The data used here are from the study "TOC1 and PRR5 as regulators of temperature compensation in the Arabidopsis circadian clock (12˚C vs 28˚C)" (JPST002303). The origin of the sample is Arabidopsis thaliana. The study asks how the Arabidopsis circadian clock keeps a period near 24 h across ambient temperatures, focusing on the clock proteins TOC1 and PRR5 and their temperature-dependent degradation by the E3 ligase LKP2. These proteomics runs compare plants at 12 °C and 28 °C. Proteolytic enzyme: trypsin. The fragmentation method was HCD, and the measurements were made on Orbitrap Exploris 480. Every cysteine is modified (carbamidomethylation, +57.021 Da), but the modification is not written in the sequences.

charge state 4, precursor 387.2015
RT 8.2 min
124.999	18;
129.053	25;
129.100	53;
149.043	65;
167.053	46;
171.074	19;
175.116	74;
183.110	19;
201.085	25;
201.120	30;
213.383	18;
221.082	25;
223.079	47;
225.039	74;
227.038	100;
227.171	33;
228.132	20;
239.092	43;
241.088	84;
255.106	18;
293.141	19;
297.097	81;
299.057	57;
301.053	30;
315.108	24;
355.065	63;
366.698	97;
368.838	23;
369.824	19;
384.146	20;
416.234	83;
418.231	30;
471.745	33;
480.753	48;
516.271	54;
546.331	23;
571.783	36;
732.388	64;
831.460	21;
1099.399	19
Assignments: {"y6++": 366.698, "y7++": 416.234, "y1": 175.116, "y6": 732.388, "y9++": 516.271, "y8++": 480.753, "y10-H2O++": 571.783, "y8-H2O++": 471.745, "y3": 418.231, "y4": 546.331, "y7": 831.460, "b3": 228.132}
Proposed peptide: IGGASEAEVGEKKDR (high, 99%)
Theoretical neutral mass: 1544.7794 Da | Mass error: -1.6 ppm | Matched intensity: 35% | Bond coverage: 8 of 14 | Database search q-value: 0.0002 | Order not shown by the fragments: I1-G3, A4-E6, G10-E11, K13-D14